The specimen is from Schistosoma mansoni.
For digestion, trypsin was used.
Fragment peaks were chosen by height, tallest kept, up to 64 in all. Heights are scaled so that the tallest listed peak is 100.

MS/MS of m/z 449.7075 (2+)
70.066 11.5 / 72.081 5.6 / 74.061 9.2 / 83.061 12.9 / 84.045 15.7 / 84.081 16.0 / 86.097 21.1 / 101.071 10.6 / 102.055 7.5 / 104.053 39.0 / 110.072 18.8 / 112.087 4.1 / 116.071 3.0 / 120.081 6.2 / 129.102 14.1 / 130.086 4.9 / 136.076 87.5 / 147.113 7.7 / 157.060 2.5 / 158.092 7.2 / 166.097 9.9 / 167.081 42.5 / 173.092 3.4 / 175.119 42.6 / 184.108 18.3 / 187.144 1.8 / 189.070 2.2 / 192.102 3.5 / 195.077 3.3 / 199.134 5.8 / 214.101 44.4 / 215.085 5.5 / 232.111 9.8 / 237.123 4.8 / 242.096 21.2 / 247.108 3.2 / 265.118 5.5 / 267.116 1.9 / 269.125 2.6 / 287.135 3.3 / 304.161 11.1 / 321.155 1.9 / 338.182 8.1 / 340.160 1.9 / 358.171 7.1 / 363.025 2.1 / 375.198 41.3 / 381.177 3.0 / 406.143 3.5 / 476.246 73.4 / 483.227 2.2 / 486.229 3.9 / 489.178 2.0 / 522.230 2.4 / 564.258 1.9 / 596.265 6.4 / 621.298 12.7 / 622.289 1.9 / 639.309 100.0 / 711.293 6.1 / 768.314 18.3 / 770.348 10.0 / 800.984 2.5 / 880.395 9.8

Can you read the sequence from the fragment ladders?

Taking the precursor at m/z 449.7075 with its charge of 2+, we get a neutral mass of 897.400 Da.

y series, read from the C-terminus, beginning at water plus a proton (19.018):
y1 175.119: +156.101 = R
y2 304.161: +129.042 = E
y3 375.198: +71.037 = A
y4 476.246: +101.048 = T
y5 639.309: +163.063 = Y
y6 770.348: +131.039 = M
Last y -> MH+ (whole peptide): 128.06 = Q

The peptide comes out as QMYTAER, calculated mass 897.401 Da.

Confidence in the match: 99%
Assignments: 175.119 -> y1, 304.161 -> y2, 375.198 -> y3, 476.246 -> y4, 639.309 -> y5, 770.348 -> y6, 158.092 -> y1-NH3, 287.135 -> y2-NH3, 358.171 -> y3-NH3, 621.298 -> y5-H2O, 622.289 -> y5-NH3, 242.096 -> b2-H2O, 406.143 -> b3-NH3, 101.071 -> a1, 232.111 -> a2, 173.092 -> internal-TA, 237.123 -> internal-YT-CO, 247.108 -> internal-YT-H2O, 265.118 -> internal-YT, 74.061 -> imm. T, 84.045 -> imm. E-H2O, 102.055 -> imm. E, 104.053 -> imm. M, 112.087 -> imm. R-NH3, 136.076 -> imm. Y